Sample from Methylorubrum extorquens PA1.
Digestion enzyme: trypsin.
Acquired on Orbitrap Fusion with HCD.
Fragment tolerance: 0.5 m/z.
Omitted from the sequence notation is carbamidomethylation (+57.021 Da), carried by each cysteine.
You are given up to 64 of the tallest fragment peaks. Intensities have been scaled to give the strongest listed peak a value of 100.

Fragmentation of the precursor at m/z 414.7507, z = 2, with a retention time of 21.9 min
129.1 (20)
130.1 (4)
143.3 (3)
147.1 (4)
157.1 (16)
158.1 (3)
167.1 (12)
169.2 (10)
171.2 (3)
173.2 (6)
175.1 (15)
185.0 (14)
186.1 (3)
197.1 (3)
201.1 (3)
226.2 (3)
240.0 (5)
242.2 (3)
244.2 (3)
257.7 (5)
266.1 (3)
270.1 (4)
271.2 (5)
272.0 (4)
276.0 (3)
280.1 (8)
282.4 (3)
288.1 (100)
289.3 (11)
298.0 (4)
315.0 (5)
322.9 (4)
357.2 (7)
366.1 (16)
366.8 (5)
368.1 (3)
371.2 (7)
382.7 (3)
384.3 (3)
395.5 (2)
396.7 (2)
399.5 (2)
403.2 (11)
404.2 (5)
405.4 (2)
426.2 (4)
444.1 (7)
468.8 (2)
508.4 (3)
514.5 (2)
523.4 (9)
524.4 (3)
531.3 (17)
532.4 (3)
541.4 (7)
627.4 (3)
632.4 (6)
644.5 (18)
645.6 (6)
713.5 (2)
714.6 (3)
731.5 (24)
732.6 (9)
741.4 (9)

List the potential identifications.
- PSLKDLR, firm

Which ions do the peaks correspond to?
  288.1 y2
  731.5 y6
  644.5 y5
  531.3 y4
  157.1 a2 or y1-H2O
  366.1 y6++
  175.1 y1
  185.0 b2
  167.1 b2-H2O
  403.2 y3
  523.4 b5-H2O
  732.6 y6 iso1
  280.1 b3-H2O
  541.4 b5
  645.6 y5 iso1
  426.2 b4
  532.4 y4 iso1
  627.4 y5-NH3
  524.4 b5-H2O iso1
  713.5 y6-H2O

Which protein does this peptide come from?
ATP synthase gamma chain (atpG, A9W2R2), residues 2 to 8.